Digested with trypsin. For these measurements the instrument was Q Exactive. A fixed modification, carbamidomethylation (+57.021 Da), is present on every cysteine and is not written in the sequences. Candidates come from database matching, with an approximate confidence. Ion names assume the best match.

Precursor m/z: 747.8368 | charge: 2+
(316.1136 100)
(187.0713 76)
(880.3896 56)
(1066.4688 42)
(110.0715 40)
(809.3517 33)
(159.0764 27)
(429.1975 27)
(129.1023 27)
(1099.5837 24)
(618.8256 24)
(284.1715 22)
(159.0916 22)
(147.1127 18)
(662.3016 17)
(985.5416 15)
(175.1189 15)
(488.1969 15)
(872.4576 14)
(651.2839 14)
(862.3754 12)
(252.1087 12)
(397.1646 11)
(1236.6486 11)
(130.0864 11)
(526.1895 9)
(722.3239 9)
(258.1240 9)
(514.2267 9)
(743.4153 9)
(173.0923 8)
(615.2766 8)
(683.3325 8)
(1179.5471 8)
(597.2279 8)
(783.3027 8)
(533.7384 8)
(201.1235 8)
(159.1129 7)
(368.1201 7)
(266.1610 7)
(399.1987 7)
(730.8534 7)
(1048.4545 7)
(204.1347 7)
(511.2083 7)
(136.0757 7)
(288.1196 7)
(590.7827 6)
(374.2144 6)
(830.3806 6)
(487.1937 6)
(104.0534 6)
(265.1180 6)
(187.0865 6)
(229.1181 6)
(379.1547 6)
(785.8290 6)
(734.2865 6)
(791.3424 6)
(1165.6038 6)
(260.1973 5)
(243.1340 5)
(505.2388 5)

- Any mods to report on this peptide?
  No, none.

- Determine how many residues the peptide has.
  13 amino acid residues.

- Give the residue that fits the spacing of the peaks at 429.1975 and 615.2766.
  Gap of 186.0791 observed, consistent with residue mass 186.0793 for tryptophan (W).

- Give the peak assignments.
  y1 +K 147.1127
y2 +H 284.1715
y3 +D 399.1987
y4 +D 514.2267
y5 +H 651.2839
y6 +A 722.3239
y7 +S 809.3517
y8 +A 880.3896
y9 +W 1066.4688
y9^2 533.7384
y10 +L 1179.5471
b2 +DA 187.0713
b3 +E 316.1136
b4 +L 429.1975
b5 +W 615.2766
y1-18 129.1023
y1-17 130.0864
y2-18 266.1610
y7-18 791.3424
y8-18 862.3754
y9-18 1048.4545
a2 159.0764
a3 288.1196
internal EL 243.1340
internal WA 258.1240
internal HDD 368.1201
imm H 110.0715
imm W 159.0916

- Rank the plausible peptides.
  DAELWASAHDDHK
ID confidence: 99%